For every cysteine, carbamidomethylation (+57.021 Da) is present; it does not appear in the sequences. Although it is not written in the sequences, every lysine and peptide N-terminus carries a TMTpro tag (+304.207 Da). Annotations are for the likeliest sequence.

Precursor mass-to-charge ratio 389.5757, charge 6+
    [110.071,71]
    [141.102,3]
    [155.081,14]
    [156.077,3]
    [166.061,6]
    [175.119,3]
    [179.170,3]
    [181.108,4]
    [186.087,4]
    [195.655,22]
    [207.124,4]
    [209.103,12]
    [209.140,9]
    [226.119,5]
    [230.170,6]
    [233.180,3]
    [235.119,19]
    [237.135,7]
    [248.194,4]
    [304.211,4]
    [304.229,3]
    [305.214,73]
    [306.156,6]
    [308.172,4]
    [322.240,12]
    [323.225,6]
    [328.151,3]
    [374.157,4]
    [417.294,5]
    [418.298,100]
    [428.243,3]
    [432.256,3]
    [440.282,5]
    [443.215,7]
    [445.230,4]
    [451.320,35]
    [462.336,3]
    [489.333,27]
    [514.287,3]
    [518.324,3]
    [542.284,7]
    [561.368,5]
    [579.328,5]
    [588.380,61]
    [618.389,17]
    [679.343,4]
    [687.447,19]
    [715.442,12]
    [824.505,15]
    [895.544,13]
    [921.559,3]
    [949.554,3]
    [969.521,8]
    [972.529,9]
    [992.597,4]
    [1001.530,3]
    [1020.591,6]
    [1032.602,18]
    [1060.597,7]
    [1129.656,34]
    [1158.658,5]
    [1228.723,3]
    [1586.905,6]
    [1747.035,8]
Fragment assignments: 451.320 -> y1+ +K | 588.380 -> y2+ +H | 687.447 -> y3+ +V | 824.505 -> y4+ +H | 895.544 -> y5+ +A | 1032.602 -> y6+ +H | 1129.656 -> y7+ +P | 1747.035 -> y11+ | 418.298 -> b1+ +I | 489.333 -> b2+ +A | 949.554 -> y13-NH3++ | 155.081 -> int. PG | 181.108 -> int. HA-CO | 186.087 -> int. GAG | 207.124 -> int. PH-CO | 209.103 -> int. HA | 209.140 -> int. HV-CO | 226.119 -> int. APG | 235.119 -> int. PH | 237.135 -> int. HV | 306.156 -> int. PHA | 308.172 -> int. AHV | 443.215 -> int. PHAH | 445.230 -> int. HAHV | 542.284 -> int. PHAHV | 561.368 -> int. AGK | 618.389 -> int. GAGK | 679.343 -> int. PHAHVH | 715.442 -> int. PGAGK | 110.071 -> immonium H | 305.214 -> whole tag
Ranked matches:
#1 IAPGAGKPHAHVHK (0.99)
PTMs: only the fixed ones; Chemical formula: C88[13C]21H177N25[15N]6O24; Calculated mass: 2331.4109 Da; Intensity explained: 79%; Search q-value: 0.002; Protein: Inositol polyphosphate-5-phosphatase A (Inpp5a, D3ZZX1); Protein positions: 394-407; Species: Rattus norvegicus; Measured neutral mass: 2331.411 Da; Order not shown by the fragments: G4-K7

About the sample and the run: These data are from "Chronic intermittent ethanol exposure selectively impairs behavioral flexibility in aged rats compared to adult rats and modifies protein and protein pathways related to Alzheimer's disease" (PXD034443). The sample was taken from Rattus norvegicus. The protease used was trypsin. Instrument of acquisition: Q Exactive HF.